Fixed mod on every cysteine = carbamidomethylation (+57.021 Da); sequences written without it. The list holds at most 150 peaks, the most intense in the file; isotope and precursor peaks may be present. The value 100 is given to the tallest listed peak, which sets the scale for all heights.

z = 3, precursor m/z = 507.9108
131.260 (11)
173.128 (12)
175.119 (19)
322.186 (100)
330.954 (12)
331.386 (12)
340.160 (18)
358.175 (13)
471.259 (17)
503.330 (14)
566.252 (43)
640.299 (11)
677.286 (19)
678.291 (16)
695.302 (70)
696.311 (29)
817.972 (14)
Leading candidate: AGTQIENIEEDFR (99%)
Calculated monoisotopic mass: 1520.7107 Da
Precursor error: -0.1 ppm
Bonds covered: 6 of 12
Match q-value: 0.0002
Order not shown by the fragments: A1-Q4, E6-I8, E10-D11
Assignments:
| m/z | ion |
|---|---|
| 322.186 | y_2 |
| 695.302 | y_5 |
| 566.252 | y_4 |
| 696.311 | y_5 M+1 |
| 175.119 | y_1 |
| 677.286 | y_5-H2O |
| 340.160 | b_4-H2O |
| 471.259 | b_5 |
| 678.291 | y_5-H2O M+1 |
| 358.175 | b_4 |

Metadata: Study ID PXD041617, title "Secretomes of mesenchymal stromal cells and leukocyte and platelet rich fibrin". Biological source: Homo sapiens. Experimental condition: material: L-PRF conditioned medium; extract: conditioned medium, 3 kDa ultrafiltration. Digestion protease: trypsin. Instrument = LTQ Orbitrap Elite; fragmentation = HCD.